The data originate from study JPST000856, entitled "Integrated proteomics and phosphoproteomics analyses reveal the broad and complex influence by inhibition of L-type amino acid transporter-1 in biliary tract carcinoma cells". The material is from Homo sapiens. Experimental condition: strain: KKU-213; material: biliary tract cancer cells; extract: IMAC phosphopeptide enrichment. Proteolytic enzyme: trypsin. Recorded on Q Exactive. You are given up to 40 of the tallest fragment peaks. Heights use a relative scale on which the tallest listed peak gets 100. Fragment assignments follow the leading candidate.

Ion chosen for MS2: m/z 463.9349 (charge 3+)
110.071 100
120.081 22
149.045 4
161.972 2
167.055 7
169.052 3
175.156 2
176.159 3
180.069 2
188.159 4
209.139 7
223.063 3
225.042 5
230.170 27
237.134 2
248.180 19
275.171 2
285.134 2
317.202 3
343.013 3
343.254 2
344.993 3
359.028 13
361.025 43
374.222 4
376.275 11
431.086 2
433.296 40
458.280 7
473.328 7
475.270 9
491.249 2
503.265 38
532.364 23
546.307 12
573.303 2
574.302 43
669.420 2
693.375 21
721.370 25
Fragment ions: immonium H at 110.071, b4 at 574.302, y2 at 433.296, b3 at 503.265, whole tag at 230.170, b5 at 721.370, y3 at 532.364, immonium F at 120.081, a5 at 693.375, a4 at 546.307, y1 at 376.275, a3 at 475.270, int(HV-28) at 209.139, b2 at 374.222, b1 at 317.202, y4 at 669.420, int(HV) at 237.134, int(FH) at 285.134
Best candidate: [+229.1629]-SGEAFHVGK[+229.1629]
Certainty: almost certain
Mods: a TMT 6/10/11-plex tag on the N-terminus and a TMT 6/10/11-plex tag on K9; Elemental formula: C57[13C]8H102N14[15N]2O17; Theoretical neutral mass: 1388.7818 Da; Precursor error: +0.8 ppm; Share of listed intensity explained: 74%; Backbone bonds with an ion: 8 of 8; Protein match: Alpha-2-HS-glycoprotein (AHSG, P12763); Location: 325-333; Organism: Bos taurus; Residues the ladder does not order: none